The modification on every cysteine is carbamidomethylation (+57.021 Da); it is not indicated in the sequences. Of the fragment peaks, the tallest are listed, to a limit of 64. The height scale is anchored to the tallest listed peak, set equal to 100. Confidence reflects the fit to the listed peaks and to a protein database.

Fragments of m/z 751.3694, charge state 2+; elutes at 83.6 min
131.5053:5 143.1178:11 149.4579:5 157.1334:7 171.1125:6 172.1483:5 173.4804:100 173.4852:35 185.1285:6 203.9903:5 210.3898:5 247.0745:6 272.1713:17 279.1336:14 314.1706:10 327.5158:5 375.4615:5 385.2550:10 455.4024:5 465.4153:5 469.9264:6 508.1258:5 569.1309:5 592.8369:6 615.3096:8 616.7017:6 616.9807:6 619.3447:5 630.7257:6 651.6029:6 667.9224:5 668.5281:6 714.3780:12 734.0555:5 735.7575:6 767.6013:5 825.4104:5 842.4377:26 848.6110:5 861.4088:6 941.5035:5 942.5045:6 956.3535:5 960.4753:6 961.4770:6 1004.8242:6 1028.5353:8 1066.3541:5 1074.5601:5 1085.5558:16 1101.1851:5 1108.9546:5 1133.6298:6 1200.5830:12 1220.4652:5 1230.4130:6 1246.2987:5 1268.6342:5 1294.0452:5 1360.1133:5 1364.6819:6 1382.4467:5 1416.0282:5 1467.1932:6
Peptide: GLMDGSVQVDDIPR (confidence 99%)
Elemental formula: C62H104N18O23S | Error: +0.0 ppm | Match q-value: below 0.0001 | Taxon: Chlamydomonas reinhardtii | Observed mass: 1500.724 Da | Order not shown by the fragments: G1-L2, P13-R14
Assigned peaks:
mz,ion
143.12,a2+
171.11,b2+
272.17,y2+
385.26,y3+
615.31,y5+
714.38,y6+
825.41,y7-NH3+
842.44,y7+
941.50,y8+
942.50,y8+ 13C
1028.54,y9+
1085.56,y10+
1200.58,y11+

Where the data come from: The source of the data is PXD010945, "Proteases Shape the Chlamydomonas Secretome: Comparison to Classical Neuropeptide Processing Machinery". Organism: Chlamydomonas reinhardtii. The sample: material: soluble secretome of mating gametes; extract: SDS-PAGE gel slice, tryptic digest. Cleavage enzyme: trypsin. Instrument and fragmentation method: Orbitrap Fusion, HCD.